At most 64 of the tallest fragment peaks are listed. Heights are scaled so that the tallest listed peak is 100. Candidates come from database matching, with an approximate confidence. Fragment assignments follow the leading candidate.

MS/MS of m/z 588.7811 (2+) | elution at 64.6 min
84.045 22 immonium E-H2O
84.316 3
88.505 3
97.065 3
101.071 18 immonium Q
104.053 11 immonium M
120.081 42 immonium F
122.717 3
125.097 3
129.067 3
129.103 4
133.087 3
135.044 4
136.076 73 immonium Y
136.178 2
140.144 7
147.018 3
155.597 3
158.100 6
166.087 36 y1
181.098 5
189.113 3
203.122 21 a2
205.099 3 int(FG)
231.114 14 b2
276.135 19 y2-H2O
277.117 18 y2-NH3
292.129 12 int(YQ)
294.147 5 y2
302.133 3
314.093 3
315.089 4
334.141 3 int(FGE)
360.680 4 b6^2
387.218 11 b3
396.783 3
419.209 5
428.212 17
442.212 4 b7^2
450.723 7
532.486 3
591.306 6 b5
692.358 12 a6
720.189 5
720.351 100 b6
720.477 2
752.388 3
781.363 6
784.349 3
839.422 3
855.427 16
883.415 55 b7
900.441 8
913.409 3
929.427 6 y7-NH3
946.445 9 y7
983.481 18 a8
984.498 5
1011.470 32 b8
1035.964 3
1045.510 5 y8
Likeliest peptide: MVRFGEYQF
Chance of being right: 99%
Close rivals: none
Chemical formula: C55H77N13O14S
Error: +3.6 ppm
Explained intensity: 78%
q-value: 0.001
Protein: TRAF-interacting protein with FHA domain-containing protein A (TIFA, Q96CG3)
Location: 116-124
Precursor neutral mass: 1175.548 Da

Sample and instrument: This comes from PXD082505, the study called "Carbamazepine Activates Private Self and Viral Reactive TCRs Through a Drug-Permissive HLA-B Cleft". Sampled organism(s): Homo sapiens. Recorded for this sample: strain: 721.221 B-lymphoblastoid cell line (monoallelic HLA); material: cells; genotype: HLA-B*15:02; treatment: no drug; extract: HLA class I-bound peptides (W6/32 immunoprecipitation, acid elution). Was there a digestion step? No, the peptides were measured without protease treatment. Instrument and fragmentation method: Orbitrap Fusion, HCD.